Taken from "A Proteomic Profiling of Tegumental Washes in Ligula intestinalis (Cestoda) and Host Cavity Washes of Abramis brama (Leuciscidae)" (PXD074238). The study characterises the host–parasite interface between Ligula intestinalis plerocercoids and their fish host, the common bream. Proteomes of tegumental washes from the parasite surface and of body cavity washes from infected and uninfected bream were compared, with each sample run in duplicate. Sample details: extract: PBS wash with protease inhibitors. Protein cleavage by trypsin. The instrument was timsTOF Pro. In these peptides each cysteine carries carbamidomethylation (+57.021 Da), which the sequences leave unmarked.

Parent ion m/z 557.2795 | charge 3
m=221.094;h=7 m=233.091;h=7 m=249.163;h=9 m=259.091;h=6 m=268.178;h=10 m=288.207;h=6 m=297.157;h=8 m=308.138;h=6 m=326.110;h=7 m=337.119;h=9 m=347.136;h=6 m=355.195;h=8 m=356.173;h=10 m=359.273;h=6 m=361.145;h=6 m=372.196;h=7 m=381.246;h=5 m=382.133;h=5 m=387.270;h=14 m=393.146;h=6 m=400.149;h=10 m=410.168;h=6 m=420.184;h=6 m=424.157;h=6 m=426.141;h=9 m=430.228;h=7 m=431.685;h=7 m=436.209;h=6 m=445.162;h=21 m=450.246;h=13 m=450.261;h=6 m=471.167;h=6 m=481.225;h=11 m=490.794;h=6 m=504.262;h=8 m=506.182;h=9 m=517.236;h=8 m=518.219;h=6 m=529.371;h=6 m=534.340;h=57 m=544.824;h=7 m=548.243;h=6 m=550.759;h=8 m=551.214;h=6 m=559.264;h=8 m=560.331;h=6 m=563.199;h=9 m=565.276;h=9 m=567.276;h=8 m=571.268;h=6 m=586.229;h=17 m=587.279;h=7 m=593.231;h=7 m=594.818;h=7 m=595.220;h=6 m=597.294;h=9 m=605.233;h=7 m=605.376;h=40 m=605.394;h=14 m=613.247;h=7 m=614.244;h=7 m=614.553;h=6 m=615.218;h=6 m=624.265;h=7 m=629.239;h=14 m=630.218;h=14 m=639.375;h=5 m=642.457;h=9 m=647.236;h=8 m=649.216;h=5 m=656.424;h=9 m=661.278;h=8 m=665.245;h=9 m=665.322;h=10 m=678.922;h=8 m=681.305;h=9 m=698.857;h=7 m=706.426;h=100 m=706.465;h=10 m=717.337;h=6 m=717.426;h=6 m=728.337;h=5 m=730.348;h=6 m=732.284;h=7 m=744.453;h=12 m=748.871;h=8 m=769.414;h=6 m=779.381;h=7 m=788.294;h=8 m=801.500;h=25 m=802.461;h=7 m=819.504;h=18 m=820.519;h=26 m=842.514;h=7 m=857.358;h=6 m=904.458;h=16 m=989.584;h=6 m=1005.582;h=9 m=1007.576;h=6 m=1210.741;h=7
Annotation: 288.21 -> y2; 387.27 -> y3; 534.34 -> y4; 605.38 -> y5; 706.43 -> y6; 819.50 -> y7; 1005.58 -> y8; 221.09 -> b2; 393.15 -> b4; 665.25 -> b7; 801.50 -> y7-H2O; 544.82 -> y9-H2O^2+; 647.24 -> b7-H2O
Peptide candidates:
#1 GYGDGNTWLTAFVLR (confidence 0.99)
Chemical formula: C77H112N20O22
Mass error: -5.6 ppm
Share of listed intensity explained: 30%
Bond coverage: 9 of 14
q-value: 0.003
Stretches of unproven order: G1-Y2, G3-D4, G5-T7, L14-R15